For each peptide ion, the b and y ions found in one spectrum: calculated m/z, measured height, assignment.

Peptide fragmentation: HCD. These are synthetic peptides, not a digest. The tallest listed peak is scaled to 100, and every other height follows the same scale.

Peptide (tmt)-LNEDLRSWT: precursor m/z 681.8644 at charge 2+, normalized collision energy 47
mz = 120.066 abundance = 2 ann = y1
mz = 306.145 abundance = 3 ann = y2
mz = 343.254 abundance = 26 ann = b1
mz = 457.297 abundance = 24 ann = b2
mz = 485.780 abundance = 4 ann = b6++
mz = 549.278 abundance = 5 ann = y4
mz = 586.340 abundance = 23 ann = b3
mz = 662.362 abundance = 37 ann = y5
mz = 701.367 abundance = 100 ann = b4
mz = 777.389 abundance = 3 ann = y6
mz = 814.451 abundance = 10 ann = b5
mz = 1020.474 abundance = 2 ann = y8

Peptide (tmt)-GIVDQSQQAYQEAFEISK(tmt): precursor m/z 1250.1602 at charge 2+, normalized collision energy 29
mz = 287.192 abundance = 7 ann = b1
mz = 376.276 abundance = 30 ann = y1
mz = 400.276 abundance = 25 ann = b2
mz = 463.308 abundance = 48 ann = y2
mz = 499.344 abundance = 29 ann = b3
mz = 576.392 abundance = 34 ann = y3
mz = 614.371 abundance = 100 ann = b4
mz = 705.434 abundance = 25 ann = y4
mz = 742.430 abundance = 25 ann = b5
mz = 829.462 abundance = 17 ann = b6
mz = 852.503 abundance = 22 ann = y5
mz = 923.540 abundance = 30 ann = y6
mz = 957.520 abundance = 20 ann = b7
mz = 1052.583 abundance = 19 ann = y7
mz = 1085.579 abundance = 29 ann = b8
mz = 1156.616 abundance = 35 ann = b9
mz = 1180.641 abundance = 22 ann = y8
mz = 1319.679 abundance = 24 ann = b10
mz = 1343.704 abundance = 29 ann = y9
mz = 1414.742 abundance = 21 ann = y10
mz = 1447.738 abundance = 13 ann = b11
mz = 1542.800 abundance = 11 ann = y11
mz = 1576.781 abundance = 16 ann = b12
mz = 1647.818 abundance = 9 ann = b13
mz = 1670.859 abundance = 6 ann = y12
mz = 1757.891 abundance = 11 ann = y13
mz = 1794.886 abundance = 6 ann = b14
mz = 1885.949 abundance = 20 ann = y14
mz = 1923.929 abundance = 8 ann = b15

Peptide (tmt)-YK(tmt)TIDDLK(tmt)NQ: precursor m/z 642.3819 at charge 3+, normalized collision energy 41
mz = 147.076 abundance = 11 ann = y1
mz = 261.119 abundance = 6 ann = y2
mz = 375.749 abundance = 11 ann = b2++
mz = 393.234 abundance = 21 ann = b1
mz = 426.273 abundance = 17 ann = b3++
mz = 482.815 abundance = 6 ann = b4++
mz = 540.329 abundance = 44 ann = b5++
mz = 597.842 abundance = 100 ann = b6++
mz = 618.377 abundance = 18 ann = y3
mz = 654.384 abundance = 13 ann = b7++
mz = 731.461 abundance = 35 ann = y4
mz = 750.491 abundance = 8 ann = b2
mz = 766.956 abundance = 4 ann = y9++
mz = 846.488 abundance = 25 ann = y5
mz = 851.539 abundance = 9 ann = b3
mz = 961.515 abundance = 17 ann = y6
mz = 964.623 abundance = 5 ann = b4
mz = 1074.599 abundance = 5 ann = y7
mz = 1079.650 abundance = 13 ann = b5
mz = 1175.647 abundance = 8 ann = y8
mz = 1194.677 abundance = 32 ann = b6
mz = 1307.761 abundance = 7 ann = b7

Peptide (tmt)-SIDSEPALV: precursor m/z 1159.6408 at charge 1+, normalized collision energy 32
mz = 231.170 abundance = 3 ann = y2
mz = 317.202 abundance = 18 ann = b1
mz = 399.260 abundance = 8 ann = y4
mz = 430.286 abundance = 14 ann = b2
mz = 545.313 abundance = 67 ann = b3
mz = 632.345 abundance = 28 ann = b4
mz = 761.388 abundance = 100 ann = b5
mz = 858.441 abundance = 12 ann = b6
mz = 929.478 abundance = 29 ann = b7
mz = 1042.562 abundance = 18 ann = b8

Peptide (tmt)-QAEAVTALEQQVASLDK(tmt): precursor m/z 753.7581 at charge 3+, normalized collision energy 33
mz = 376.276 abundance = 71 ann = y1
mz = 491.303 abundance = 61 ann = y2
mz = 558.308 abundance = 18 ann = b3
mz = 604.387 abundance = 28 ann = y3
mz = 629.346 abundance = 29 ann = b4
mz = 691.419 abundance = 50 ann = y4
mz = 728.414 abundance = 44 ann = b5
mz = 762.456 abundance = 100 ann = y5
mz = 829.462 abundance = 29 ann = b6
mz = 861.524 abundance = 36 ann = y6
mz = 900.499 abundance = 60 ann = b7
mz = 989.583 abundance = 10 ann = y7
mz = 1013.583 abundance = 50 ann = b8
mz = 1142.625 abundance = 44 ann = b9